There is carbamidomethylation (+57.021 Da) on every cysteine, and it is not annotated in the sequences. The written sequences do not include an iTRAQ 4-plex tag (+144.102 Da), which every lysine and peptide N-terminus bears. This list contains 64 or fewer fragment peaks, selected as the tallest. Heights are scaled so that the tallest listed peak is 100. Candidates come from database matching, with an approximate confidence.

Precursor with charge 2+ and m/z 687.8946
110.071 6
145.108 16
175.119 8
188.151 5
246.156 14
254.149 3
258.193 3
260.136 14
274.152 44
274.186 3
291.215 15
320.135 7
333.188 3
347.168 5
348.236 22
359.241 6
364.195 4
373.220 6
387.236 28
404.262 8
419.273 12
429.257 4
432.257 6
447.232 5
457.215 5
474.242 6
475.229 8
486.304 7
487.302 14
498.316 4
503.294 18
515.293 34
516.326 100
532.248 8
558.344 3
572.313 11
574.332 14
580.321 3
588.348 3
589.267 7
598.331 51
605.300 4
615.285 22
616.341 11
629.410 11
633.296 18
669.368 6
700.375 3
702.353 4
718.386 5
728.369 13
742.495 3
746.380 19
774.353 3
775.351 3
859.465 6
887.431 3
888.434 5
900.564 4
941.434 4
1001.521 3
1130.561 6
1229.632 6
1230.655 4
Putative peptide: DSQGTLIPAGK (high)
Modifications: only the fixed ones
Theoretical neutral mass: 1373.7758 Da
Bonds covered: 10 of 10
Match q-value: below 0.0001
Fragment assignments: cleaved tag 145.108, b1 260.136, y1-NH3 274.186, y1 291.215, b2 347.168, y2 348.236, y3 419.273, a3 447.232, b3-H2O 457.215, b3 475.229, y4-H2O 498.316, y4 516.326, b4 532.248, a5 605.300, b5-H2O 615.285, y5 629.410, b5 633.296, a6 718.386, b6-H2O 728.369, y6 742.495, b6 746.380, b7 859.465, y8 900.564

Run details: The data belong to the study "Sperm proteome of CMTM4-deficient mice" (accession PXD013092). The sample was obtained from Mus musculus. The sample: material: sperm; itraq mix: Cmtm4 knockout and wild type. Cleavage enzyme: trypsin. Instrument used: Q Exactive.